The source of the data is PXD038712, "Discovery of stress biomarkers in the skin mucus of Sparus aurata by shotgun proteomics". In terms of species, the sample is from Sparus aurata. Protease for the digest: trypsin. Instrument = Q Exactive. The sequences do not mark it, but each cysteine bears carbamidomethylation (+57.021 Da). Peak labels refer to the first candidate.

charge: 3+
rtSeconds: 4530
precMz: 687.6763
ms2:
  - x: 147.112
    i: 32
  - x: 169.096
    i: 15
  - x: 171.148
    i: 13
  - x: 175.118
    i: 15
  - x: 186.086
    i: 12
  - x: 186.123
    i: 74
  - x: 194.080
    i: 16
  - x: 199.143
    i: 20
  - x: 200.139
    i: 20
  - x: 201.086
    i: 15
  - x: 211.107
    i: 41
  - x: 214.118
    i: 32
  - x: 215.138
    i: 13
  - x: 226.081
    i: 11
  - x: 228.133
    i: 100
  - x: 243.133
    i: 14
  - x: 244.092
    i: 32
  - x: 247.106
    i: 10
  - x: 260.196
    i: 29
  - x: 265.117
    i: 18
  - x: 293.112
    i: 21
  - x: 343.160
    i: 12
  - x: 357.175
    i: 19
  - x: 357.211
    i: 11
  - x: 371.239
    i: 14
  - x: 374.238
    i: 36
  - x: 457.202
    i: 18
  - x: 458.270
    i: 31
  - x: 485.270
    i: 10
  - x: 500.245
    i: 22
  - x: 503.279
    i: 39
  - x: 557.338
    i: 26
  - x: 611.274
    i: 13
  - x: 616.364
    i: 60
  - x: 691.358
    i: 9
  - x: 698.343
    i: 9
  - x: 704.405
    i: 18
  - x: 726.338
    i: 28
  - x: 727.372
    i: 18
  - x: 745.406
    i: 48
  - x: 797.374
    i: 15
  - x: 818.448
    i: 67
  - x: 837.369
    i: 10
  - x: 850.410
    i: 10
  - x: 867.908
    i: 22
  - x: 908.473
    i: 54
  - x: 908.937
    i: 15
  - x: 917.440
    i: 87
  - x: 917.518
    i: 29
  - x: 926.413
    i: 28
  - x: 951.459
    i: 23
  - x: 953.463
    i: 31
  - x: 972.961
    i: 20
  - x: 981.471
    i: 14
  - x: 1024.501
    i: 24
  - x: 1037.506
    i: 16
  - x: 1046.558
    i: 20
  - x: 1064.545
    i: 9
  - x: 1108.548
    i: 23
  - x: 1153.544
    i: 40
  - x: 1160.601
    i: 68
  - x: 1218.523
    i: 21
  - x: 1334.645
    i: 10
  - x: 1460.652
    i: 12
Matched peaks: 147.11 y1 | 260.20 y2 | 374.24 y3 | 503.28 y4 | 616.36 y5 | 745.41 y6 | 908.47 y7 | 1037.51 y8 | 1108.55 y9 | 1334.65 y11 | 867.91 y14²⁺ | 917.44 y15²⁺ | 981.47 y16²⁺ | 228.13 b2 | 727.37 b6 | 953.46 b8 | 1024.50 b9 | 1153.54 b10 | 357.21 y3-NH3 | 485.27 y4-H2O | 908.94 y15-NH3²⁺ | 972.96 y16-NH3²⁺ | 211.11 b2-NH3 | 200.14 a2 | 201.09 int. EA | 215.14 int. EI-CO | 226.08 int. EN-H2O | 243.13 int. EI | 244.09 int. EN | 265.12 int. EY-CO | 293.11 int. EY | 357.18 int. QVE | 500.25 int. VERD
Candidate sequences: {"VQVERDPEAEYEIENLK": "confident"}
Modifications: none
Elemental formula: C89H141N23O33
Precursor mass error: +0.4 ppm
Explained intensity: 58%
Bond coverage: 13 of 16
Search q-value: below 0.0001
From protein: Periplakin (PPL, A0A671V0I1)
Location: 1506-1522
Order taken from the database: E4-D6, P7-E8
Further peaks fit a co-eluting peptide: NVNEVNFVSPVR/2 at m/z 687.36, with 175.12 y1 | 214.12 b2 | 371.24 y3 | 457.20 b4 | 458.27 y4 | 557.34 y5 | 704.41 y6 | 818.45 y7 | 917.52 y8 | 1046.56 y9 | 1160.60 y10